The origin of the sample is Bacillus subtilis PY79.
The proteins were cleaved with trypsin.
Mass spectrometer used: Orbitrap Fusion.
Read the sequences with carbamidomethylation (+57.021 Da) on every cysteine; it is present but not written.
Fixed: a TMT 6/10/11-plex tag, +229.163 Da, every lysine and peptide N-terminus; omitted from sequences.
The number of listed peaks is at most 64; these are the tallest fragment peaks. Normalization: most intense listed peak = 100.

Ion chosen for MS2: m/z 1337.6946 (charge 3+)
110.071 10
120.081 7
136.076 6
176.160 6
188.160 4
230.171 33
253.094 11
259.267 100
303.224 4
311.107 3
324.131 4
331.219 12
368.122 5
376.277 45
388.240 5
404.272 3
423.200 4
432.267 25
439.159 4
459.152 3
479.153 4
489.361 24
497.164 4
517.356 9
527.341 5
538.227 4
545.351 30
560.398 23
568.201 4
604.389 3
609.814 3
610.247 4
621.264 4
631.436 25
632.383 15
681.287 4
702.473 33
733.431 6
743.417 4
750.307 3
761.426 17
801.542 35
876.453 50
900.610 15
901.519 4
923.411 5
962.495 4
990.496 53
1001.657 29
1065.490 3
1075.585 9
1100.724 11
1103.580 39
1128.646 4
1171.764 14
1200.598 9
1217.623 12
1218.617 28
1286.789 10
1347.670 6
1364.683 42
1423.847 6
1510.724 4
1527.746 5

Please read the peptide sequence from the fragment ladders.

The precursor sits at m/z 1337.6946 with charge 3+, so the neutral mass is 4010.062 Da.

y ladder, starting at 19.018 for water plus a proton, read from the C-terminus:
y1 376.277: +357.259 = K(+229.16)
y2 489.361: +113.084 = L/I
y3 560.398: +71.037 = A
y4 631.436: +71.038 = A
y5 702.473: +71.037 = A
y6 801.542: +99.069 = V
y7 900.610: +99.068 = V
y8 1001.657: +101.047 = T
y9 1100.724: +99.067 = V
y10 1171.764: +71.040 = A
y11 1286.789: +115.025 = D
y12 1423.847: +137.058 = H
Last y ion to MH+: 2587.22 = unidentified residues

For the b series, read from the N-terminus and start from a proton (1.007):
b1 331.219: +330.212 = T with the terminal +229.16
b2 432.267: +101.048 = T
b3 545.351: +113.084 = L/I
b4 632.383: +87.032 = S
b5 761.426: +129.043 = E
b6 876.453: +115.027 = a gap consistent with D
b7 990.496: +114.043 = N
b8 1103.580: +113.084 = L/I
b9 1217.623: +114.043 = N
b10 1364.683: +147.060 = F
b11 1527.746: +163.063 = Y

b 1527.746 plus y 1423.847 differs from the neutral mass plus two protons by 1060.48 = unidentified residues

Together the steps give TTLSE<115.027>NLNFY<1060.48>HDAVTVVAAALK, with each open stretch written as its mass. Leu and Ile weigh the same, so both are written L.

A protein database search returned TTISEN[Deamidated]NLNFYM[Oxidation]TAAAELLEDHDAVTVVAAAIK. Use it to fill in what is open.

Gap 115.027 -> N[Deamidated] (115.027)
Gap 1060.48 -> M[Oxidation]TAAAELLED (1060.475)
The peptide's calculated mass is 4010.060 Da.

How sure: very strong
Annotation: 376.277 y1, 489.361 y2, 560.398 y3, 631.436 y4, 702.473 y5, 801.542 y6, 900.610 y7, 1001.657 y8, 1100.724 y9, 1171.764 y10, 1286.789 y11, 1423.847 y12, 331.219 b1, 432.267 b2, 545.351 b3, 632.383 b4, 761.426 b5, 876.453 b6, 990.496 b7, 1103.580 b8, 1217.623 b9, 1364.683 b10, 1527.746 b11, 527.341 b3-H2O, 743.417 b5-H2O, 1200.598 b9-NH3, 1347.670 b10-NH3, 1510.724 b11-NH3, 303.224 a1, 404.272 a2, 517.356 a3, 604.389 a4, 733.431 a5, 962.495 a7, 1075.585 a8, 253.094 int. DH, 311.107 int. YM[Oxidation], 324.131 int. HDA, 368.122 int. DHD, 423.200 int. HDAV, 439.159 int. DHDA, 497.164 int. EDHD, 110.071 immonium H, 120.081 immonium F, 136.076 immonium Y, 230.171 intact tag